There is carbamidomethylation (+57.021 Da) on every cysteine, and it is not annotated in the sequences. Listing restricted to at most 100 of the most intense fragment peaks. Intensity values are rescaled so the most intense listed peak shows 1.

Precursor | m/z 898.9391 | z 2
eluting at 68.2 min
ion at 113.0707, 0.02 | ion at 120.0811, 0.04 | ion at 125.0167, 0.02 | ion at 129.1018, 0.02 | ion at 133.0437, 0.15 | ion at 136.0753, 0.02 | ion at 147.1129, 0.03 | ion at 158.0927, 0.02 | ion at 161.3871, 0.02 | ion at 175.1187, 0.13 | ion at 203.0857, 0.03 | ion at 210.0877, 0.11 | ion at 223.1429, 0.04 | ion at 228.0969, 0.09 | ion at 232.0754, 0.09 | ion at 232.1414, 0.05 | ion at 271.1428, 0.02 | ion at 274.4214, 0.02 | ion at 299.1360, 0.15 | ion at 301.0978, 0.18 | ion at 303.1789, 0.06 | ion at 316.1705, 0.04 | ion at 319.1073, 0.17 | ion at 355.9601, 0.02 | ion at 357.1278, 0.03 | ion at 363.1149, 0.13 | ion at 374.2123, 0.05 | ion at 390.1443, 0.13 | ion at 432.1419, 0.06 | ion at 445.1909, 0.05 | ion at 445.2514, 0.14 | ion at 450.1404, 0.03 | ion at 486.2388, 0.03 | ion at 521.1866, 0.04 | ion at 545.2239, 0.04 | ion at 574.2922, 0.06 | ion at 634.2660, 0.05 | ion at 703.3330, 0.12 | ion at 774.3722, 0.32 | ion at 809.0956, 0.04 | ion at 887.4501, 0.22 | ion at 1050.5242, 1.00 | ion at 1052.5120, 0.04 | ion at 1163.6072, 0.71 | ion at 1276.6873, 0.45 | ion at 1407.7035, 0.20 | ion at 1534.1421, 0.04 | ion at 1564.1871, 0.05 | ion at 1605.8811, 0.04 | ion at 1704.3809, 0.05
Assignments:
mz,ion
133.0437,immonium C(cam)
136.0753,immonium Y
158.0927,y1-NH3
175.1187,y1
203.0857,internal AM
232.0754,internal CA
232.1414,y2
301.0978,b3-H2O
303.1789,y3
316.1705,internal AML
319.1073,b3
363.1149,internal CAM
374.2123,y4
390.1443,b4
445.2514,y5
521.1866,b5
574.2922,y6
634.2660,b6
703.3330,y7
774.3722,y8
887.4501,y9
1050.5242,y10
1163.6072,y11
1276.6873,y12
1407.7035,y13
Top candidate: ASCAMLIYLAEEAAAGR
How sure: 99%
Modifications: only the fixed ones; Calculated mass: 1795.8597 Da; Explained intensity: 81%; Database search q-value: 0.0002; From protein: Peptidase M42 family protein (TPE_1889, S6A0T8); Neutral mass: 1795.864 Da; Order not shown by the fragments: A1-C3

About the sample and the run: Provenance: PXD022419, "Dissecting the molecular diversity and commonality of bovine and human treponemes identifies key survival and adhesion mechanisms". Conditions of this sample: organism: Treponema pedis; material: cell pellet. The peptides result from digestion with trypsin. Acquisition was done on Q Exactive.